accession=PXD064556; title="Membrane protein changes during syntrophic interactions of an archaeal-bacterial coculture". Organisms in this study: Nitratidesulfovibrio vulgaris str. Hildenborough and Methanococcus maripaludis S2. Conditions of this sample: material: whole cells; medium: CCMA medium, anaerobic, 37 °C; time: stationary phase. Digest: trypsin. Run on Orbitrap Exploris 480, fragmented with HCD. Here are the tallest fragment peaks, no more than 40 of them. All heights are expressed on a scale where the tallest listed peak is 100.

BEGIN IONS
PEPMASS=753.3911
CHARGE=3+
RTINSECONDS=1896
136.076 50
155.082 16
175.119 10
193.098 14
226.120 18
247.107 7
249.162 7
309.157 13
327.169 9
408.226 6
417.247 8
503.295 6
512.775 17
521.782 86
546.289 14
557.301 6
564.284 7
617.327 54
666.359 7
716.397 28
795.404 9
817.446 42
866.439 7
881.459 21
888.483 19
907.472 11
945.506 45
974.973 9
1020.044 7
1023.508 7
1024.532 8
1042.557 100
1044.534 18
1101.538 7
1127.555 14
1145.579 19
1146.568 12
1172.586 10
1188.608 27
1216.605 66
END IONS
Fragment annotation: [(1042.557, "y10"), (521.782, "y10^2"), (1216.605, "b10"), (617.327, "y5"), (136.076, "immonium Y"), (945.506, "y9"), (817.446, "y7"), (716.397, "y6"), (1188.608, "a10"), (881.459, "b7"), (888.483, "y8"), (226.120, "APG internal"), (512.775, "y10-H2O^2"), (155.082, "PG internal"), (193.098, "a2"), (546.289, "y4"), (1127.555, "b9-H2O"), (175.119, "y1"), (327.169, "TAPG internal"), (417.247, "y3"), (564.284, "b9-H2O^2"), (557.301, "y11^2")]
Best hit: GYYVRLEYTAPGATVAELER (0.99)
Modified residues: none
Calculated mass: 2257.1379 Da
Explained intensity: 80%
Bond coverage: 11 of 19
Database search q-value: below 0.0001
Observed mass: 2257.151 Da
Order not fixed by the main ion series: G1-E7, Y8-T9, L18-E19